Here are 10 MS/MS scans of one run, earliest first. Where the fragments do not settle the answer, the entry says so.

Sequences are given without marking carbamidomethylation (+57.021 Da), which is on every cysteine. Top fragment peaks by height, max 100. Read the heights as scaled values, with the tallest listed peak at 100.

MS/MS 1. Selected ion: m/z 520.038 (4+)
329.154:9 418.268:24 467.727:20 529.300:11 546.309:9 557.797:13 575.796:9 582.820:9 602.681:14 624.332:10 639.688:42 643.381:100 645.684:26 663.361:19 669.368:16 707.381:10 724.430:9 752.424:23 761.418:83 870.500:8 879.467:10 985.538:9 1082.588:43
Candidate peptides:
* AAEGVKPVDKPDVQPQLGTK (99%)
Modifications: none; Matched intensity: 71%; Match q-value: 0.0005; Order taken from the database: G4-K6, P7-V8, D9-K10, V13-Q14, P15-Q16, L17-K20
Peaks accounted for:
418.27  y4
529.30  y5-NH3
602.68  y17+++
643.38  y6
645.68  y18+++
663.36  y12++
669.37  y19+++
752.42  b8
761.42  y14++
870.50  y8
985.54  y9
1082.59  y10

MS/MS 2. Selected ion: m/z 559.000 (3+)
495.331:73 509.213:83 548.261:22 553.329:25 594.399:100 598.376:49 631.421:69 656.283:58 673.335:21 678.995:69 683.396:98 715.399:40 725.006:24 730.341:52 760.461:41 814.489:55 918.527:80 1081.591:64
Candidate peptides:
* KGPLVVYGTEGSKIVK (90%)
Modifications: none; Matched intensity: 53%; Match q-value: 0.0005; Order taken from the database: K1-V5, G11-I14, V15-K16
Peaks accounted for:
495.33  b5
553.33  p-NH3+++
594.40  b6
631.42  y6
715.40  b14++
760.46  y7
814.49  b8
918.53  y9
1081.59  y10

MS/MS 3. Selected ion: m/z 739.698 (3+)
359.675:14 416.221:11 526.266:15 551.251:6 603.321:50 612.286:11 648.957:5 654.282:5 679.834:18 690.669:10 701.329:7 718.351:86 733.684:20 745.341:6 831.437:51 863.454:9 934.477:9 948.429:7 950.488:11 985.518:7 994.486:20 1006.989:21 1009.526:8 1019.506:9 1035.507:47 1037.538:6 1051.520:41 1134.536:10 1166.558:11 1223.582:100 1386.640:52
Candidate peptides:
* FGGQIRGFSSEGYIDGKNER (90%)
Modifications: none; Matched intensity: 87%; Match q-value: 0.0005; Order taken from the database: G3-F8, S10-E11, G16-R20
Peaks accounted for:
359.68  y6++
416.22  y7++
526.27  y9++
603.32  y5
612.29  b12++
690.67  y19+++
701.33  y6-NH3
718.35  y6
733.68  p-H2O+++
831.44  y7
863.45  b8
950.49  b9
994.49  y8
1006.99  y18++
1019.51  b10-H2O
1035.51  y19++
1051.52  y9
1166.56  b11
1223.58  b12
1386.64  b13

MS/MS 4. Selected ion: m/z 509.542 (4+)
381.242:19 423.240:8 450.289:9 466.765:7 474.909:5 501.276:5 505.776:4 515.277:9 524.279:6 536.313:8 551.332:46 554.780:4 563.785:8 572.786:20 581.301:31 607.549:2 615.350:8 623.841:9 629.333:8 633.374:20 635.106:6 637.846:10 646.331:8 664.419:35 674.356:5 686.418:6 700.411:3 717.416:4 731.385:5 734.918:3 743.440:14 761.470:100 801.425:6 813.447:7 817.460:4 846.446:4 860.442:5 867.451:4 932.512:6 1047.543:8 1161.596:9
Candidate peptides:
* KVNKVEDFSNLPLTFRK (90%)
Modifications: none; Matched intensity: 65%; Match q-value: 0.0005; Order taken from the database: K1-D7, F8-S9, F15-K17
Peaks accounted for:
381.24  y6++
450.29  y3
515.28  b9-H2O++
524.28  b9++
551.33  y4
572.79  b10-NH3++
581.30  b10++
629.33  b11-NH3++
637.85  b11++
664.42  y5
761.47  y6
813.45  b7
1047.54  b9
1161.60  b10

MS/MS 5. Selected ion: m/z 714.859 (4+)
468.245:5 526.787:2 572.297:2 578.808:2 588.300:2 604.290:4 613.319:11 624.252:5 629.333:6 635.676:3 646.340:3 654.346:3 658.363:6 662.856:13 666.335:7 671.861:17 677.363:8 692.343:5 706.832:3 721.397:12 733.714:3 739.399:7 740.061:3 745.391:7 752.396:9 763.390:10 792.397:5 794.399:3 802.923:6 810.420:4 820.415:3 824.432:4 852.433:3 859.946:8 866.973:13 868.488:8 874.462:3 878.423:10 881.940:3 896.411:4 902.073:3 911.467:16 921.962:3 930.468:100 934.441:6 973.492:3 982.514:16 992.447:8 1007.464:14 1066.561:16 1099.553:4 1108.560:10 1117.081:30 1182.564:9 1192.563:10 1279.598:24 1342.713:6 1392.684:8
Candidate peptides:
* DRLKNLQNSSSVVYNKGVETPESYE (90%)
Modifications: none; Matched intensity: 27%; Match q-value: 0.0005; Order taken from the database: D1-S10, S11-V12, K16-E19, P21-E22, S23-E25
Peaks accounted for:
578.81  b10++
613.32  b11-H2O++
624.25  y5
662.86  b12-H2O++
671.86  b12++
721.40  b13++
802.92  b14++
820.42  b22+++
859.95  b15++
1066.56  b19++
1108.56  b20-NH3++
1117.08  b20++
1342.71  b12

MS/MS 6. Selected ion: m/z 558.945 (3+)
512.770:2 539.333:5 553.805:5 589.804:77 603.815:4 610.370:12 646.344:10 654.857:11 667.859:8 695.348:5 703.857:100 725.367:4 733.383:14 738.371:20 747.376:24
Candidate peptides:
* YFLRRPETDIDSY (90%)
Modifications: none; Matched intensity: 79%; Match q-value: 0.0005; Order taken from the database: Y1-D9
Peaks accounted for:
589.80  b9++
646.34  b10++
695.35  b11-NH3++
703.86  b11++
738.37  b12-H2O++
747.38  b12++

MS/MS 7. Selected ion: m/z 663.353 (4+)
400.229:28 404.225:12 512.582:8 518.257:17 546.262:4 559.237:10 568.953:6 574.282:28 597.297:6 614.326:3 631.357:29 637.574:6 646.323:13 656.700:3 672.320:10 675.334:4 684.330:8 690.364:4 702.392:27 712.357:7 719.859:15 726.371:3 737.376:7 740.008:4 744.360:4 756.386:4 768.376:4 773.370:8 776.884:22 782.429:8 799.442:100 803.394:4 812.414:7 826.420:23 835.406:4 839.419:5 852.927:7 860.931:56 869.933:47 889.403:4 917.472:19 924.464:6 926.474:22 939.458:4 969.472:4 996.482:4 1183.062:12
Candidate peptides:
* KSTKFGDQYVHFNVSIPANITQR (90%)
Modifications: none; Matched intensity: 69%; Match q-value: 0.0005; Order taken from the database: K1-S2, T3-H11, N19-I20, T21-R23
Peaks accounted for:
400.23  y7++
404.23  y3
518.26  b13+++
614.33  y5-NH3
631.36  y5
646.32  b11++
702.39  y6
719.86  b12++
768.38  b13-NH3++
776.88  b13++
799.44  y7
812.41  y21+++
826.42  b14++
860.93  b15-H2O++
869.93  b15++
917.47  b16-H2O++
926.47  b16++

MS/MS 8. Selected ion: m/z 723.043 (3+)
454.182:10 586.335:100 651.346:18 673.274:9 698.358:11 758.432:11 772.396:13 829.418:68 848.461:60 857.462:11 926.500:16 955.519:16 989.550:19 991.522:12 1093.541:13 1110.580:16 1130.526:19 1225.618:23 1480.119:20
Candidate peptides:
* EGEGVAARVLENLGADPSNIR (90%)
Modifications: none; Matched intensity: 60%; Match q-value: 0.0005; Order taken from the database: E1-E3, G4-V5, A6-N12, A15-D16, P17-R21
Peaks accounted for:
586.34  y5
772.40  y7
829.42  y8
848.46  y16++
926.50  y18++
1225.62  b12

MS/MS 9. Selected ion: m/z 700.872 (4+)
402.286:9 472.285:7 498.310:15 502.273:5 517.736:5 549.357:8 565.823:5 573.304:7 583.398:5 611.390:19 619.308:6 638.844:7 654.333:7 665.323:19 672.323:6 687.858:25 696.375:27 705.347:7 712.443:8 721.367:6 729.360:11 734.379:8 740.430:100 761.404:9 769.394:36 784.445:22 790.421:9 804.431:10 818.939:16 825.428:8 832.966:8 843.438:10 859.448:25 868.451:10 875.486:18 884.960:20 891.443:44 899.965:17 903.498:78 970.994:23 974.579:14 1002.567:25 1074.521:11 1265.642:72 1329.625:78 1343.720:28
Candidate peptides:
* RDILLEYVQNVKPEFMEM(ox)FVKR (75%)
* RDILLEYVQNVKPEFM(ox)EMFVKR (20%)
Same sequence; the site is what is uncertain.
Peaks accounted for (top candidate):
402.29  y3
498.31  b4
549.36  y4
565.82  b9++
583.40  a5
611.39  b5
665.32  y10++
696.38  y5
712.44  a6
729.36  y11++
740.43  b6
825.43  y6
891.44  y14-NH3++
899.97  y14++
903.50  b7
1002.57  b8
1265.64  y10-CH4SO
1329.63  y10
1343.72  b11

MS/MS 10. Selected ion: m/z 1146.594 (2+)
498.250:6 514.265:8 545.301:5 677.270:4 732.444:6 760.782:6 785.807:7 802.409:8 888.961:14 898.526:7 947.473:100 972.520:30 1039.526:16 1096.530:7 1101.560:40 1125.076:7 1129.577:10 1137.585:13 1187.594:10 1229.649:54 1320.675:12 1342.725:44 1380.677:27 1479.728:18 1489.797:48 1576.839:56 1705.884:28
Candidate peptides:
* TLTAEAESFLKEGIQEQLER (99%)
Modifications: none; Matched intensity: 63%; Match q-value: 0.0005; Order taken from the database: T1-L2, T3-E5, G13-I14, Q15-E16, Q17-R20
Peaks accounted for:
498.25  b5-H2O
545.30  y4
802.41  y6
888.96  y15++
972.52  y8
1039.53  y18++
1101.56  y9
1137.59  p-H2O++
1229.65  y10
1320.68  b12
1342.73  y11
1489.80  y12
1576.84  y13
1705.88  y14

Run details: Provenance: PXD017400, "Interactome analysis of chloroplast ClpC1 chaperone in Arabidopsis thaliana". Origin (species): Arabidopsis thaliana. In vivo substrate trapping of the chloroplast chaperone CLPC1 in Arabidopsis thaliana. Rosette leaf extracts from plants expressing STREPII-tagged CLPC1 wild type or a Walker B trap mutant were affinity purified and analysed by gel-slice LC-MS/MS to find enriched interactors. The sample: material: rosette leaf, StrepTactin affinity eluate. The protease here was trypsin. Mass spectrometer: Q Exactive.